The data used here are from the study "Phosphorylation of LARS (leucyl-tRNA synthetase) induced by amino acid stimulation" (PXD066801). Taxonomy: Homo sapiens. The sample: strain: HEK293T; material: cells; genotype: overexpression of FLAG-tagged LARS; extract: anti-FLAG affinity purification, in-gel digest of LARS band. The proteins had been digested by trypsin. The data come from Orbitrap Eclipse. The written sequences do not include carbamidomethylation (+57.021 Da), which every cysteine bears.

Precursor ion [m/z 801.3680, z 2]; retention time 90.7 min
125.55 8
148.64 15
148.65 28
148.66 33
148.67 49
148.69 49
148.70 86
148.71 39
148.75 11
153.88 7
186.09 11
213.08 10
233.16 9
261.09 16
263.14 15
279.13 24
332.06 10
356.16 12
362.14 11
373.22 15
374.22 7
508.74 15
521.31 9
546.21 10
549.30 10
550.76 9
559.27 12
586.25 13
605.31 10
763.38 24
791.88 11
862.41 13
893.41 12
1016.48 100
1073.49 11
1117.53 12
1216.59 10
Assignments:
- y3 +PTR, 373.22
- y5 +MT, 605.31
- y9, 1016.48
- y9^2, 508.74
- y10 +T, 1117.53
- y10^2, 559.27
- b3 +[Gln->pyro-Glu]-QLM, 356.16
- b5 +ET, 586.25
- int. MET, 362.14
Likeliest peptide: [Gln->pyro-Glu]-QLMETPANEMTPTR - 0.90
Mods: cyclisation to pyroglutamate on the N-terminus; Calculated monoisotopic mass: 1600.7225 Da; Mass error: -0.7 ppm; Intensity explained: 27%; Neutral mass: 1600.721 Da